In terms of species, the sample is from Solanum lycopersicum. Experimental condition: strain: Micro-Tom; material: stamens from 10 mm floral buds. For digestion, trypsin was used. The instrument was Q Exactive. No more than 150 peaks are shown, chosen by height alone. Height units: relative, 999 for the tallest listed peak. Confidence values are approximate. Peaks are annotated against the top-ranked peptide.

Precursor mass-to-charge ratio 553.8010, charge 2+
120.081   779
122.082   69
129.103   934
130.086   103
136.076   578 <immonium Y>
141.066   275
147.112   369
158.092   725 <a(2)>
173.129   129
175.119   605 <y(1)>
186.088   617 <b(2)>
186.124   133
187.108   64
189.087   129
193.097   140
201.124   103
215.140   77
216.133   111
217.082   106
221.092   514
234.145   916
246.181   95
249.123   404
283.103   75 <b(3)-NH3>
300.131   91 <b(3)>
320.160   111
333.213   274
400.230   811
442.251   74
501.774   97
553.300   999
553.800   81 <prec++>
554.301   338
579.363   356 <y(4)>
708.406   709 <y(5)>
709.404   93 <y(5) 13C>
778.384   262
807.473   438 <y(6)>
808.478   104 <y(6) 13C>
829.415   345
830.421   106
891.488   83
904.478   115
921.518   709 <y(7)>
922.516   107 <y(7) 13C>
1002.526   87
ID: NANVEYLKR
P(correct): 0.99
Formula: C48H79N15O15 | Calculated monoisotopic mass: 1105.5880 Da | Precursor error: -0.5 ppm | Intensity explained: 37% | Bonds covered: 5 of 8 | Protein match: Indole-3-acetic acid-amido synthetase GH3.6 (GH3-15, A0A3Q7J1F6) | Precursor neutral mass: 1105.587 Da | Residues the ladder does not order: N1-A2, Y6-K8